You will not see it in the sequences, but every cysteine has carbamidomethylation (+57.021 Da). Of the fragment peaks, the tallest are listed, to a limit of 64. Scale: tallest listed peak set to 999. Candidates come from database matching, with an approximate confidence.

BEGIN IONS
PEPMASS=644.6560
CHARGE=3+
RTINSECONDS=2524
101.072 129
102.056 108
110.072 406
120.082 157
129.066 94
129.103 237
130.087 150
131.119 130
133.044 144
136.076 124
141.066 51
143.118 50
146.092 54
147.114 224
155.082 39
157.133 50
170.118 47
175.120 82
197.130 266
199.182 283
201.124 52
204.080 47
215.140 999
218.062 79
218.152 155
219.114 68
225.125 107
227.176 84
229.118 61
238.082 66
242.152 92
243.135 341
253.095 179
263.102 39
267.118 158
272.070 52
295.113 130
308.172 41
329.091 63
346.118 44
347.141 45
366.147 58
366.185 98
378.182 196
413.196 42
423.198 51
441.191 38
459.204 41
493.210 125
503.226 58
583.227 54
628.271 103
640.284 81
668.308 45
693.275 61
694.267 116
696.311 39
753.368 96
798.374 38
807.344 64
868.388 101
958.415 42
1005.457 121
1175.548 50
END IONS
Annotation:
y1 +K: 147.114
y2 +A: 218.152
y3 +C: 378.182
y4 +D: 493.210
y5 +F: 640.284
y6 +L: 753.368
y7 +D: 868.388
y8 +H: 1005.457
y8^2+: 503.226
y10 +GI: 1175.548
y11^2+ +C: 668.308
b2 +EL: 243.135
y1-H2O: 129.103
y1-NH3: 130.087
y2-NH3: 201.124
b2-H2O: 225.125
a1: 102.056
a2: 215.140
int. LL-CO: 199.182
int. CG: 218.062
int. LL: 227.176
int. DL: 229.118
int. IQ: 242.152
int. HD: 253.095
int. FD: 263.102
int. GIH: 308.172
int. QCG: 346.118
int. GIHD: 423.198
int. IQCG: 459.204
imm Q: 101.072
imm H: 110.072
imm F: 120.082
imm C(cam): 133.044
First choice: ELLIQCGIHDLFDCAK
Confidence in the match: high, 99%
Mods: only the fixed ones | Chemical formula: C84H134N22O26S2 | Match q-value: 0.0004 | Source protein: Serpin B3 (CSKR_102031, A0A8T1MY14) | Protein positions: 292-307 | Taxon: Clonorchis sinensis

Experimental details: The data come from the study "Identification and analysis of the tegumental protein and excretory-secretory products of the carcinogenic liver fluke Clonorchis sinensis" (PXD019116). The study's record names Rattus norvegicus and Clonorchis sinensis. Experimental condition: time: adult stage. The proteins had been digested by trypsin. Run on LTQ Orbitrap Elite.